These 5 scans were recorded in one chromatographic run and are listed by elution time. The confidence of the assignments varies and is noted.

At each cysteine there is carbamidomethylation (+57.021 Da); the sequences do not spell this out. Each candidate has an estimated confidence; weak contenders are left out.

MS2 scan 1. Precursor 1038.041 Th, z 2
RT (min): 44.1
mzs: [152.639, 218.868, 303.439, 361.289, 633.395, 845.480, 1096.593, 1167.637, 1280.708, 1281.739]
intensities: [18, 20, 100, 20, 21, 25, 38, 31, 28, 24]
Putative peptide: TSGNYATVIAHNPDTKKTR picked at isotope +1 (prob. 90%)
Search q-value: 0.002; Protein: Large ribosomal subunit protein uL2 (Dvir\GJ12374, B4LDV0); Residues: 129-147
Matched peaks: {"1096.59": "y9", "1167.64": "y10", "1280.71": "y11", "845.48": "y7", "633.40": "y5"}

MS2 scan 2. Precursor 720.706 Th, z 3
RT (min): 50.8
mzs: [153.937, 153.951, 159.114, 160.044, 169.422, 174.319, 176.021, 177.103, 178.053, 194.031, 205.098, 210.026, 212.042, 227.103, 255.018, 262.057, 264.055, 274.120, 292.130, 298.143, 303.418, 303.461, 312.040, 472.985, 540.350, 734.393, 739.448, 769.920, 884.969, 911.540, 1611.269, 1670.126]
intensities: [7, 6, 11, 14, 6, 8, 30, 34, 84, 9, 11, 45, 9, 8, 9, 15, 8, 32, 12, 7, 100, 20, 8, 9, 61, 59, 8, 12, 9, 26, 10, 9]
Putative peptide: GFSVETAPEASTAATAQPPAKK picked at isotope +1 (prob. 90%)
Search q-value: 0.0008; Protein: Exosome complex exonuclease RRP44 (Dvir\GJ23805, B4LXN5); Residues: 950-971
Matched peaks: {"540.35": "y5", "734.39": "y15^2", "177.10": "a2", "274.12": "b3-H2O", "911.54": "y9", "769.92": "y16^2", "292.13": "b3", "205.10": "b2", "884.97": "y18^2", "739.45": "y7", "298.14": "internal-APE"}

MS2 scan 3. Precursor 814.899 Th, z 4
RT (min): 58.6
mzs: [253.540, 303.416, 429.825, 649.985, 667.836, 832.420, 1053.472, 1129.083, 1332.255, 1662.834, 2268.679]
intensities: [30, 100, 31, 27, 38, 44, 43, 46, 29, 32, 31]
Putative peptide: IRETKEVYEGEVTELTPVETENPMGGYGK picked at isotope +1 (prob. 60%); or something else (prob. 40%)
Matched peaks: {"832.42": "b14^2", "1053.47": "y10", "667.84": "b11^2"}

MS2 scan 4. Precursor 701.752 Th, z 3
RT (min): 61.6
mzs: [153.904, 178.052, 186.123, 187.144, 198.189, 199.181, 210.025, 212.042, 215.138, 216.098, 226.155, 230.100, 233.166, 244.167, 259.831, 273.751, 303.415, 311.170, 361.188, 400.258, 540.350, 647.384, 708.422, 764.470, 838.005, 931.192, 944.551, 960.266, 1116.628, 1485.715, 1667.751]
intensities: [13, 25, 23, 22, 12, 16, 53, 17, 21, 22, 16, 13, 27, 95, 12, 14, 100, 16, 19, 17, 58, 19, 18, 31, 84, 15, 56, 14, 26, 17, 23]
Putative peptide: LTNVFIIGKGNKPYISLPK picked at isotope +1 (prob. 90%)
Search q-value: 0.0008; Protein: 40S ribosomal protein S4 (Dvir\GJ13462, B4LC10); Residues: 222-240
Matched peaks: {"244.17": "y2", "838.01": "y15^2", "540.35": "y5-NH3", "944.55": "y17^2", "764.47": "y14^2", "1116.63": "y10", "186.12": "internal-GK", "216.10": "internal-TN", "187.14": "a2", "215.14": "b2", "361.19": "internal-NVF", "226.16": "y2-H2O", "311.17": "b3-H2O"}

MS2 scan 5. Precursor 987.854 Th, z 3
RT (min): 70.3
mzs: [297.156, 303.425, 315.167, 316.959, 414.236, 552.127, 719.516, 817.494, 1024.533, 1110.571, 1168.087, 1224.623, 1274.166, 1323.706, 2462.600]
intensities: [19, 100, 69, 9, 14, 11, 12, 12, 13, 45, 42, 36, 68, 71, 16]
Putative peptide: NSIVVIDATPFRQWYESHYVLPLGR picked at isotope +1 (prob. 90%)
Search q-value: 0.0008; Protein: 40S ribosomal protein S8 (Dvir\GJ10625, B4M5R4); Residues: 99-123
Matched peaks: {"1323.71": "y22^2", "315.17": "b3", "1274.17": "y21^2", "1110.57": "y18^2", "1168.09": "y19^2", "1224.62": "y20^2", "297.16": "b3-H2O", "414.24": "b4", "1024.53": "y16^2", "817.49": "y7"}

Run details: Taxon: Drosophila virilis. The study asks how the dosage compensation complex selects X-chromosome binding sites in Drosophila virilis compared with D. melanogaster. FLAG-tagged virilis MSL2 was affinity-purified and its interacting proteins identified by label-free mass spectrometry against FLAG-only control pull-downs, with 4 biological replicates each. Sample conditions: treatment: FLAG-only control pull-down; extract: anti-FLAG affinity purification, on-bead tryptic digest. Proteins were digested with trypsin. For these measurements the instrument was Q Exactive HF and fragmentation was done by HCD.